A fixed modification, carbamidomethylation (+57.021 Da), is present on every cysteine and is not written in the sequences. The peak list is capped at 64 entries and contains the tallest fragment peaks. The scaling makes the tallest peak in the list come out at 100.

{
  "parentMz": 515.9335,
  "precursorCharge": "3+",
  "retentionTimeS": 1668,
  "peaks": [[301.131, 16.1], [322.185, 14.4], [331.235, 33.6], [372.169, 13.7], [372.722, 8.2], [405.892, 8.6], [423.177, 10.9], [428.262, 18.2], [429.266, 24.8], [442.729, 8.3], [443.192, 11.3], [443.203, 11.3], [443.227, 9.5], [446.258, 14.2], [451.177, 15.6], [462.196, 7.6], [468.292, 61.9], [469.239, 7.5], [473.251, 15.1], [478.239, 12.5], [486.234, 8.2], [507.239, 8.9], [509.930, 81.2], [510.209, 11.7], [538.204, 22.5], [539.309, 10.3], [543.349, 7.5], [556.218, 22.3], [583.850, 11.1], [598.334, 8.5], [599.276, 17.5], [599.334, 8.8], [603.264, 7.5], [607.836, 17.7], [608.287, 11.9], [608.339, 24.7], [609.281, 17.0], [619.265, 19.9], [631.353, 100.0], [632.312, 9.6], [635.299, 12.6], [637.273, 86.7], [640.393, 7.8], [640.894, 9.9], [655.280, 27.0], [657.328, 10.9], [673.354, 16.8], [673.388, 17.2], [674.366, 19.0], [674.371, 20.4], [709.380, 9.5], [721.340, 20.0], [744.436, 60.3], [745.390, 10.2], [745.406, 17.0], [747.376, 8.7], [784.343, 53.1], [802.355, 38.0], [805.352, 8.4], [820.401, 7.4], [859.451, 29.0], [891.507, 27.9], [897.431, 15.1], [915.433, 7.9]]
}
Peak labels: 331.24 -> y3 +AIK, 468.29 -> y4 +H, 631.35 -> y5 +Y, 744.44 -> y6 +L, 372.72 -> y6²⁺, 891.51 -> y7 +F, 446.26 -> y7²⁺, 539.31 -> y9²⁺ +SV, 607.84 -> y10²⁺ +H, 673.35 -> y11²⁺ +M, 556.22 -> b5, 655.28 -> b6 +V, 802.36 -> b7 +F, 915.43 -> b8 +L, 608.29 -> b10²⁺ +YH, 599.33 -> y10-NH3²⁺, 451.18 -> b4-H2O, 538.20 -> b5-H2O, 637.27 -> b6-H2O, 784.34 -> b7-H2O, 897.43 -> b8-H2O, 599.28 -> b10-H2O²⁺, 509.93 -> parent-H2O³⁺, 301.13 -> internal YH, 322.19 -> internal HAI, 372.17 -> internal YHA, 608.34 -> y10²⁺ 13C
Top hit: EAMHSVFLYHAIK, 99%
Chemical formula: C72H108N18O18S
Calculated mass: 1544.7810 Da
Intensity explained: 64%
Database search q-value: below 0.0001
Measured neutral mass: 1544.779 Da
Stretches of unproven order: E1-A2, A11-K13

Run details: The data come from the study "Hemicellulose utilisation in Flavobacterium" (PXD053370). Sample source (organism): Flavobacterium sp. F52. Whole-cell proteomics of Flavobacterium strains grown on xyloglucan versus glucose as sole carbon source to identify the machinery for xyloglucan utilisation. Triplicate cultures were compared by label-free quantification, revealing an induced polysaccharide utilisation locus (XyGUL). Conditions of this sample: material: whole cells; medium: minimal A medium with glucose. The peptides result from digestion with trypsin. Which instrument? Orbitrap Fusion.